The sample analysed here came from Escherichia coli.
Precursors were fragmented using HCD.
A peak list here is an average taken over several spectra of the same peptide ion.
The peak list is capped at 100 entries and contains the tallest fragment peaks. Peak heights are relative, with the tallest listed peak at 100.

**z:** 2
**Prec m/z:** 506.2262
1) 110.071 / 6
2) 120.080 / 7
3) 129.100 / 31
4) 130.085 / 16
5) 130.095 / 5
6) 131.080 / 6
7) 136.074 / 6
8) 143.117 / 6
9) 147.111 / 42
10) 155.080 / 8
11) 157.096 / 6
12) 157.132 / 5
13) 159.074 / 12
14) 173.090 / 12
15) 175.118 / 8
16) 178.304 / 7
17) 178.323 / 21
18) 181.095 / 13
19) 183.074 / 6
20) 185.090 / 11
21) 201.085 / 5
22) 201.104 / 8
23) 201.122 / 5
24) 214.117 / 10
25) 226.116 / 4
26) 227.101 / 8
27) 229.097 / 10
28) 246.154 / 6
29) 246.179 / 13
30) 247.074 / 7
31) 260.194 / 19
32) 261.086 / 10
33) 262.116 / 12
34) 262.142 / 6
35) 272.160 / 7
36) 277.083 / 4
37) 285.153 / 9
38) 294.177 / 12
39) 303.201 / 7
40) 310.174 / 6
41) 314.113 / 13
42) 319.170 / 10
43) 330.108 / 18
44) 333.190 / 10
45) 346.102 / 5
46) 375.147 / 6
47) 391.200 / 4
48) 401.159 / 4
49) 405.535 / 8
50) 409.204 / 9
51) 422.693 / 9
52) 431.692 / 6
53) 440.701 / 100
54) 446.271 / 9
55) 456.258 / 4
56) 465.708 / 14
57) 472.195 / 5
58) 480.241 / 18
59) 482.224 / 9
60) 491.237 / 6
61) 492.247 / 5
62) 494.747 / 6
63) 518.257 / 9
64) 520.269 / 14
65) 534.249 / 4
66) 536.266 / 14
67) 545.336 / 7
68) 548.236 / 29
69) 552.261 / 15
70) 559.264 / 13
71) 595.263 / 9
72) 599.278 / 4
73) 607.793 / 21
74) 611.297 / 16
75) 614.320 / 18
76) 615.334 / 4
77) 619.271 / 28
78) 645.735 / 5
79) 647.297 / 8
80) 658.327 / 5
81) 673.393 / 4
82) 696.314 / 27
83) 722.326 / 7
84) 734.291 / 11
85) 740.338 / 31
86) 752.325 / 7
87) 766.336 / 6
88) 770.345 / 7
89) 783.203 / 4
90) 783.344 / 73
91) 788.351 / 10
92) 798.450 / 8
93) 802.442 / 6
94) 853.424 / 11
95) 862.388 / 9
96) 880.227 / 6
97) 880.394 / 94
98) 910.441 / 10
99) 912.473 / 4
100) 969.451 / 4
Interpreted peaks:
m/z 147.111: y1+
m/z 262.142: y2+
m/z 409.204: y3+
m/z 480.241: y4+
m/z 595.263: y5+
m/z 696.314: y6+
m/z 783.344: y7+
m/z 880.394: y8+
m/z 440.701: y8++
m/z 229.097: b2+
m/z 129.100: y1-H2O+
m/z 130.085: y1-NH3+
m/z 391.200: y3-H2O+
m/z 862.388: y8-H2O+
m/z 431.692: y8-H2O++
m/z 201.104: a2+
m/z 375.147: internal STDA
m/z 401.159: internal PSTD
m/z 472.195: internal PSTDA
m/z 619.271: internal PSTDAF
m/z 120.080: Imm-F
Hits:
1. MPSTDAFDK (secure)
PTMs: none
Calculated monoisotopic mass: 1010.4379 Da
Protein: Transketolase 1 (tktA, P27302)
Protein positions: 583-591
Taxon: Escherichia coli